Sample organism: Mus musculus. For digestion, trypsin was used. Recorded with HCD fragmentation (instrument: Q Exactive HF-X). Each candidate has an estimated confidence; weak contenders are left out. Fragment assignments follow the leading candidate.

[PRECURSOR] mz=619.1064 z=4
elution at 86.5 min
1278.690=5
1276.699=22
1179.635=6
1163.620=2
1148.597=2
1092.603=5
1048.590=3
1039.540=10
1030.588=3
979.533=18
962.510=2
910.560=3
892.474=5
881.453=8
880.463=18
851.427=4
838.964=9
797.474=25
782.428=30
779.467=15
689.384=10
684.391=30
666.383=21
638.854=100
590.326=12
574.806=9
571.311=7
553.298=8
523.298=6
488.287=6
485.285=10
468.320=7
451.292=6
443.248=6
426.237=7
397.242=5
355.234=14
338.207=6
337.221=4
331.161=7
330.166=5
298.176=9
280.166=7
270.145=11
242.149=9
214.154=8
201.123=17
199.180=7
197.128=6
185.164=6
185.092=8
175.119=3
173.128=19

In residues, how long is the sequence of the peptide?
Residue count: 22.

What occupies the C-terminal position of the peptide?
K (lysine).

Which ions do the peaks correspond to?
523.298 = y(4), 880.463 = y(7) +NDK, 979.533 = y(8) +V, 1179.635 = y(10) +SI, 590.326 = y(10)²⁺, 1276.699 = y(11) +P, 638.854 = y(11)²⁺, 426.237 = y(11)³⁺, 782.428 = y(14)²⁺ +SSL, 838.964 = y(15)²⁺ +I, 242.149 = b(2) +QI, 355.234 = b(3) +I, 468.320 = b(4) +I, 684.391 = b(6) +SE, 797.474 = b(7) +I, 910.560 = b(8) +I, 962.510 = y(8)-NH3, 337.221 = b(3)-H2O, 338.207 = b(3)-NH3, 451.292 = b(4)-NH3, 666.383 = b(6)-H2O, 779.467 = b(7)-H2O, 1048.590 = b(19)-H2O²⁺, 214.154 = a(2), 173.128 = int IS-CO, 185.092 = int PS, 201.123 = int IS, 280.166 = int SLP-H2O, 298.176 = int SLP, 330.166 = int ISE, 397.242 = int PSIV, 443.248 = int IISE

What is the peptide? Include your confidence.
QIIISEIISSLPSIVNDKYGRK 99%

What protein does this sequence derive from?
Pumilio homolog 3 (Pum3, Q8BKS9), residues 418 to 439.

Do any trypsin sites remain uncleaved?
The number of missed sites is 2: after K18 and R21.

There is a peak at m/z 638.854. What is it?
For m/z 638.854, the assignment is y(11)²⁺: the last 11 residues (PSIVNDKYGRK), charge 2+.

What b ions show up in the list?
b2, b3, b4, b6, b7 and b8.